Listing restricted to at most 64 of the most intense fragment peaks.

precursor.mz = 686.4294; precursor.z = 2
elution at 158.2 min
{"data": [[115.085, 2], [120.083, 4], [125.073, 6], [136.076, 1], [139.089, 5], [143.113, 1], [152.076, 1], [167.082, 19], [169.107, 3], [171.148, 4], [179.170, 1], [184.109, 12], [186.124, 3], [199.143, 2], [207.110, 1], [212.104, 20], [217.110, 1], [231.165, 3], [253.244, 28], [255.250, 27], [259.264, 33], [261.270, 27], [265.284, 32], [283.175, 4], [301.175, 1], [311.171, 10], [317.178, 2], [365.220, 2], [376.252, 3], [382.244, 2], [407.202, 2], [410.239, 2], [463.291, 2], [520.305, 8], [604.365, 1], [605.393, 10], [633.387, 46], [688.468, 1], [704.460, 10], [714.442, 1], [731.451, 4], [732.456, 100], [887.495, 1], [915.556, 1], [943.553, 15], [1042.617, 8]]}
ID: (tmtpro)-ASGLVPNVVVL [99%]
Modifications: a TMTpro tag on the N-terminus; Molecular formula: C57[13C]7H111N13[15N]2O17; Calculated mass: 1370.8458 Da; Share of listed intensity explained: 45%; Cleavages seen: 6 of 10; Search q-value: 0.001; Organism: Cricetulus griseus; Observed mass: 1370.844 Da; Order not fixed by the main ion series: S2-G3, P6-N7, V9-L11
Fragment matches: 311.171 int. VPN, 376.252 b1, 410.239 int. VPNV, 520.305 b3, 605.393 a4, 633.387 b4, 704.460 a5, 714.442 b5-H2O, 732.456 b5, 915.556 a7, 943.553 b7, 1042.617 b8

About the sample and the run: The sample analysed here came from Cricetulus griseus. Recorded for this sample: run type: fraction series; strain: CHO-K1 GS; material: cells; extract: tryptic peptides, high pH reversed-phase fraction; fraction: fraction 3. The digest was prepared with trypsin. The instrument used was timsTOF Pro.